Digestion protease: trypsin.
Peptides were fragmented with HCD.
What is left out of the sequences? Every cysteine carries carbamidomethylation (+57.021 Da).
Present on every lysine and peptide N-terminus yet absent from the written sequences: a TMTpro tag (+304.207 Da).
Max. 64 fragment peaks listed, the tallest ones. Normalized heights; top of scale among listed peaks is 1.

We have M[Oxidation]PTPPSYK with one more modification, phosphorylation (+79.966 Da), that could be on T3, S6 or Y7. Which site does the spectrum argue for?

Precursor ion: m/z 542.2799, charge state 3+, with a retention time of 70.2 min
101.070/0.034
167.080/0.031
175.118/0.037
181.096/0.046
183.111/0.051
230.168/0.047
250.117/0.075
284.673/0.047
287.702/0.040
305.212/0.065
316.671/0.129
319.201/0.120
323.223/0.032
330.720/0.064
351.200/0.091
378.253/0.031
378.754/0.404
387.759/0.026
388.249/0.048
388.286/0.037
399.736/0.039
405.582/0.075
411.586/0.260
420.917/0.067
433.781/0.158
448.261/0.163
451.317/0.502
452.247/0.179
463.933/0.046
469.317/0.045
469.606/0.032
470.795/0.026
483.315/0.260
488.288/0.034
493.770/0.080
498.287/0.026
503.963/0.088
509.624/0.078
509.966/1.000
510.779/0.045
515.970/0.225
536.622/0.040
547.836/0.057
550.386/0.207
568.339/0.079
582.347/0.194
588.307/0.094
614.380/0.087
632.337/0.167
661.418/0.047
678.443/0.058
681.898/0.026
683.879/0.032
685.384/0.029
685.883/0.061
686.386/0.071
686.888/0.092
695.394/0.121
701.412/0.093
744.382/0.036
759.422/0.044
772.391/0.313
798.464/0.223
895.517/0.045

Localization to T3 is in line with y5^2+ at 448.261, y3 at 701.412 and y4 at 798.464; localization to S6 is not. There is a fit between y5^2+ at 448.261, y3 at 701.412 and y4 at 798.464 and T3, and none between y5^2+ at 448.261, y3 at 701.412 and y4 at 798.464 and Y7. The modified site is T3, giving M[Oxidation]PT[Phospho]PPSYK.

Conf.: 0.99
Assigned peaks: 451.317 y1 | 614.380 y2 | 701.412 y3 | 798.464 y4 | 399.736 y4^2+ | 895.517 y5 | 448.261 y5^2+ | 452.247 b1 | 632.337 b3-98 | 509.624 precursor-98^3+ | 305.212 cleaved tag